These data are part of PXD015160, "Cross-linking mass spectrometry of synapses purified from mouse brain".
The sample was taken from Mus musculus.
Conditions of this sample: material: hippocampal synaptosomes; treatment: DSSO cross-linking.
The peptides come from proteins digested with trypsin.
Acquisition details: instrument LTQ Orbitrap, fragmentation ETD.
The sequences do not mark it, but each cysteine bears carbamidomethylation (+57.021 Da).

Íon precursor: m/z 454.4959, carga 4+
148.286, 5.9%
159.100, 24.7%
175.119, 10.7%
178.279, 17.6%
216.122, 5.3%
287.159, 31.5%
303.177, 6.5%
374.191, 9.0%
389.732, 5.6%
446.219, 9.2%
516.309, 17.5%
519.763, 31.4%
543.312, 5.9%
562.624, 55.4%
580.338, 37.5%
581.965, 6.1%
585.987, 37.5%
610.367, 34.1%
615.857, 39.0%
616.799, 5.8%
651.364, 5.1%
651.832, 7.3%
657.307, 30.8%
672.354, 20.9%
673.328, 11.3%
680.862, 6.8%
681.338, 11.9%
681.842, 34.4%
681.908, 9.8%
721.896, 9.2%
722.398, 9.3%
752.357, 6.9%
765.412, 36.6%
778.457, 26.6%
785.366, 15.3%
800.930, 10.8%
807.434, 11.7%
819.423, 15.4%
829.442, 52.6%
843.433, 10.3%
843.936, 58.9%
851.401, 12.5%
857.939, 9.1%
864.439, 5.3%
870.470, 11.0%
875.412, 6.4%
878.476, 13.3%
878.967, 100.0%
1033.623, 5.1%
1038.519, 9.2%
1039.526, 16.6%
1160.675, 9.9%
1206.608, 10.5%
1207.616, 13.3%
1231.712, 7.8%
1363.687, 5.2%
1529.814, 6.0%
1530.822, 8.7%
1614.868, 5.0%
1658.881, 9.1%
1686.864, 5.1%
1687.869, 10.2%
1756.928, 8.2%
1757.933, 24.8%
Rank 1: IEPPRAPRPQADPSAGR [99%]
Elemental formula: C77H127N27O24
Share of listed intensity explained: 54%
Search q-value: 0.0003
Neutral mass: 1813.954 Da
Ion assignments: 159.100 (z1), 175.119 (y1), 216.122 (z2), 287.159 (z3), 303.177 (y3), 374.191 (z4), 389.732 (c7 2+), 516.309 (c9 2+), 519.763 (z10 2+), 562.624 (z16 3+), 580.338 (c10 2+), 610.367 (c5), 615.857 (c11 2+), 657.307 (z7), 673.328 (y7), 721.896 (c13 2+), 722.398 (c13 2+ isotope), 765.412 (c14 2+), 778.457 (c7), 785.366 (z8), 800.930 (c15 2+), 829.442 (c16 2+), 843.433 (z16 2+), 1038.519 (z10), 1039.526 (z10+H), 1206.608 (z12), 1207.616 (z12+H), 1529.814 (c14), 1530.822 (c14 isotope), 1686.864 (z16+H), 1687.869 (z16+H isotope)